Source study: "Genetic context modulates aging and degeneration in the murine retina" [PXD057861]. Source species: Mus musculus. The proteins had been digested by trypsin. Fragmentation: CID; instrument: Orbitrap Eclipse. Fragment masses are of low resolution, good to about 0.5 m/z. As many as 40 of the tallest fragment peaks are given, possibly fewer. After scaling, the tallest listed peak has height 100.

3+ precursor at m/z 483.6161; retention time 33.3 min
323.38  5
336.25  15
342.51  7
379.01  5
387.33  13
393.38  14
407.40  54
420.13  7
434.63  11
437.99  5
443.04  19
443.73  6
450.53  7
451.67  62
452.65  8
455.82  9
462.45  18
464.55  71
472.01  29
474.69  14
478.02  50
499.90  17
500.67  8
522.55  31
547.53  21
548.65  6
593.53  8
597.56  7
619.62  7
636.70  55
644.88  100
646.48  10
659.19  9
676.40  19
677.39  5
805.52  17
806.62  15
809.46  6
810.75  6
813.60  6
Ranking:
- [+304.2071]-IEEHNAK[+304.2071] (95%)
Elemental formula: C51[13C]14H107N13[15N]4O19 | Error: -1.1 ppm | Intensity explained: 57% | Source protein: Ketohexokinase (Khk, P97328) | Location: 153-159 | Protein's organism: Mus musculus
What each peak is: 387.33 is y4++, 407.40 is b4++, 443.04 is y5-H2O++, 451.67 is y1, 452.65 is y1 13C, 464.55 is b5++, 478.02 is prec-H2O+++, 499.90 is b6++, 522.55 is y2, 547.53 is b2, 548.65 is b2 13C, 619.62 is y3-NH3, 636.70 is y3, 676.40 is b3, 677.39 is b3 13C, 813.60 is b4